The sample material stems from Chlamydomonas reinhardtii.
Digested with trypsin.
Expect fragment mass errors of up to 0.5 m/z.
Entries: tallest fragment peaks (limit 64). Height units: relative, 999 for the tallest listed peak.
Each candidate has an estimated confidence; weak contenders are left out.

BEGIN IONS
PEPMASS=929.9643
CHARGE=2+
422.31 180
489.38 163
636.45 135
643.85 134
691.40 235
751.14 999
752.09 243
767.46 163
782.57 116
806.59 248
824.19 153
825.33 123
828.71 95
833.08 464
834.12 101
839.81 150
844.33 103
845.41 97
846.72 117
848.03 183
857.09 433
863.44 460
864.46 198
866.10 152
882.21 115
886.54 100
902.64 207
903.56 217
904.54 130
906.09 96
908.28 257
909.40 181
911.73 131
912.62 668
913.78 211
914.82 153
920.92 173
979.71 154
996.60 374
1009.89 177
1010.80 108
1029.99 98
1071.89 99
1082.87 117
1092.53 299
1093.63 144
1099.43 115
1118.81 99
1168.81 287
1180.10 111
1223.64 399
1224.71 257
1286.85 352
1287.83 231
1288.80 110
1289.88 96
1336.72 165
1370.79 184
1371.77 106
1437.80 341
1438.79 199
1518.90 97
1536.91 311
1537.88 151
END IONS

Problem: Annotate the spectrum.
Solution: 489.38 y4 | 691.40 y6 +SD | 806.59 y7 +D | 863.44 y8 +G | 1092.53 y10 +ND | 1223.64 y11 +M | 1336.72 y12 +I | 1437.80 y13 +T | 1536.91 y14 +V | 833.08 y15++ +K | 422.31 b4 | 636.45 b6 +TI | 767.46 b7 +M | 996.60 b9 +ND | 1168.81 b11 +GD | 1370.79 b13 +SD | 857.09 b16++ +KLT | 1518.90 y14-H2O | 920.92 precursor-H2O++ | 864.46 y8 M+1 | 1093.63 y10 M+1 | 1224.71 y11 M+1 | 1371.77 b13 M+1 | 1438.79 y13 M+1 | 1537.88 y14 M+1

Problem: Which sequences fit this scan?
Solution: GHKVTIMNDGDSDKLTK
Est. probability: 0.99

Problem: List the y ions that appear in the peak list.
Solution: y4, y6, y7, y8, y10, y11, y12, y13, y14 and y15.

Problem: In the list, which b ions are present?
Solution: b4, b6, b7, b9, b11, b13 and b16.

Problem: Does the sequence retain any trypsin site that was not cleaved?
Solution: Missed cleavages: 2; C-terminal to K3 and K14.